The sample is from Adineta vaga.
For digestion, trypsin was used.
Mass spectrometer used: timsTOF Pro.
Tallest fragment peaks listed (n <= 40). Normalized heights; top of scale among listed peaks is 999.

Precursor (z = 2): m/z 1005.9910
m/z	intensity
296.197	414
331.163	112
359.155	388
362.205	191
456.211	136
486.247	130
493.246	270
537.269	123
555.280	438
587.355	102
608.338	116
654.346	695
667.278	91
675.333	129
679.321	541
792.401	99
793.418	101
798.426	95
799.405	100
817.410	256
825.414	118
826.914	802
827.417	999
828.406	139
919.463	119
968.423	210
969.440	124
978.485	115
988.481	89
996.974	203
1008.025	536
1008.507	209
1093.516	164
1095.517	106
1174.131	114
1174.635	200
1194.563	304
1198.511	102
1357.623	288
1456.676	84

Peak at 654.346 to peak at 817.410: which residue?
That is a gap of 163.064, so it matches tyrosine (Y) (residue mass 163.063).

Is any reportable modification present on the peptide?
No, nothing to report.

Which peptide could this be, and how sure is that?
ATGEPVVYTDWIWMTNK
Conf.: firm, 99%

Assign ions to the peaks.
mz,ion
296.197,int PVV
331.163,a4
359.155,b4
362.205,y3
456.211,b5
493.246,y4
537.269,b6-H2O
555.280,b6
654.346,b7
675.333,int PVVYTD
679.321,y5
792.401,y6
799.405,b8-H2O
817.410,b8
826.914,y13^2
827.417,y13^2 M+1
978.485,y7
996.974,prec-H2O^2
1093.516,y8
1194.563,y9
1357.623,y10
1456.676,y11

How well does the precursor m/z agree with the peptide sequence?
The calculated m/z is 1005.9851, so the error is +5.8 ppm.

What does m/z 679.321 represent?
m/z 679.321 is assigned as y5, that is, the last 5 residues (WMTNK), charge 1+.